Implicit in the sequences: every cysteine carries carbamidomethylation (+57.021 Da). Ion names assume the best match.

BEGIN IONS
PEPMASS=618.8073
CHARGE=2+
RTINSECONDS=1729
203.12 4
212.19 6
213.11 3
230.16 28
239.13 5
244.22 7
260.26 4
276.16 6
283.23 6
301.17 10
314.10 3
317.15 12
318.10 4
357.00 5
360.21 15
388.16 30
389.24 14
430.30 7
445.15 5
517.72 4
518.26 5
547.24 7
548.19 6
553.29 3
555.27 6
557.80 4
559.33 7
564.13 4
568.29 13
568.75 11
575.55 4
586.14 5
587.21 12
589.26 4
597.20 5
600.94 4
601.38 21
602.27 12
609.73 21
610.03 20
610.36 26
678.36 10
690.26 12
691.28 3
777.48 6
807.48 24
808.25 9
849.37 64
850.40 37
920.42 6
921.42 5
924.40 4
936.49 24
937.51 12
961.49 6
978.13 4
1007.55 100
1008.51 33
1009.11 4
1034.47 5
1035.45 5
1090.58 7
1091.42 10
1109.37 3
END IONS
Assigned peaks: [(276.16, "y2 +EK"), (389.24, "y3 +L"), (547.24, "y5 +SA"), (678.36, "y6 +M"), (807.48, "y7 +E"), (936.49, "y8 +E"), (1007.55, "y9 +A"), (568.29, "y10²⁺ +K"), (230.16, "b2 +TK"), (301.17, "b3 +A"), (430.30, "b4 +E"), (559.33, "b5 +E"), (690.26, "b6 +M"), (777.48, "b7 +S"), (961.49, "b9 +AL"), (1090.58, "b10 +E"), (212.19, "b2-H2O"), (283.23, "b3-H2O"), (609.73, "precursor-H2O²⁺"), (691.28, "b6+i"), (937.51, "y8+i"), (1008.51, "y9+i")]
Peptide call: TKAEEMSALEK (confidence 0.99)
Formula: C51H89N13O20S
Theoretical neutral mass: 1235.6068 Da
Mass error: -5.4 ppm
Share of listed intensity explained: 47%
Bonds covered: 10 of 10
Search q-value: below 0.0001
Protein match: Obg-like ATPase 1 (AB1Y20_001491, A0AB34KC67)
Location: 198-208
Order not shown by the fragments: none

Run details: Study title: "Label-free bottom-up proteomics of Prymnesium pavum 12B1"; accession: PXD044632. Species: Prymnesium parvum. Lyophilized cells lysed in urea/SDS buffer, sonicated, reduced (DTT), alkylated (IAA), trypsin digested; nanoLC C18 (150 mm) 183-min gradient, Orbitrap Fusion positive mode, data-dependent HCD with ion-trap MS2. Sample conditions: strain: 12B1; material: lyophilized cell pellet; extract: tryptic peptides (urea/SDS lysate). The peptides come from proteins digested with trypsin. MS/MS on Orbitrap Fusion, fragmentation by CID. Fragments were measured at unit resolution, so match them within 0.5 m/z.